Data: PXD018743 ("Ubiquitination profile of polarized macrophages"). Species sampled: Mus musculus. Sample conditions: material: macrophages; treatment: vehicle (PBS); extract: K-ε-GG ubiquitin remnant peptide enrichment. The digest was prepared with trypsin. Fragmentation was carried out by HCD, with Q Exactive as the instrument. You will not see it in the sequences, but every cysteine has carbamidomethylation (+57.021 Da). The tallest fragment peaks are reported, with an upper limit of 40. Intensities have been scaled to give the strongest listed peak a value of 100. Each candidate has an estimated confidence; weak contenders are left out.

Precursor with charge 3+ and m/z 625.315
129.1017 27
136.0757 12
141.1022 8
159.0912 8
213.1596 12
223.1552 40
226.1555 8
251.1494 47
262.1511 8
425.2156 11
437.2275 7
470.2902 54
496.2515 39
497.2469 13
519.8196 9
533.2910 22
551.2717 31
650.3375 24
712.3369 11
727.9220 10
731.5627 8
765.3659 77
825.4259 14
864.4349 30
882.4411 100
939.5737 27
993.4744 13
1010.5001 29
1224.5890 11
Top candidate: HLWNVDVQGSK(+114.04)AYSR (99%)
Mods: a diglycine remnant of ubiquitin on K11
Chemical formula: C82H124N26O25
Intensity explained: 73%
Cleavages seen: 11 of 14
Protein match: Argininosuccinate lyase (Asl, Q91YI0)
Location: 33-47
Neutral mass: 1872.923 Da
Matched peaks:
129.1017 27 ?
136.0757 12 immonium Y
141.1022 8 ?
159.0912 8 immonium W
213.1596 12 ?
223.1552 40 a2
226.1555 8 ?
251.1494 47 b2
262.1511 8 y2
425.2156 11 y3
437.2275 7 b3
470.2902 54 ?
496.2515 39 y4
497.2469 13 y8-17^2
519.8196 9 ?
533.2910 22 ?
551.2717 31 b4
650.3375 24 b5
712.3369 11 ?
727.9220 10 ?
731.5627 8 ?
765.3659 77 b6
825.4259 14 y6
864.4349 30 b7
882.4411 100 y7
939.5737 27 ?
993.4744 13 y8-17
1010.5001 29 y8
1224.5890 11 y10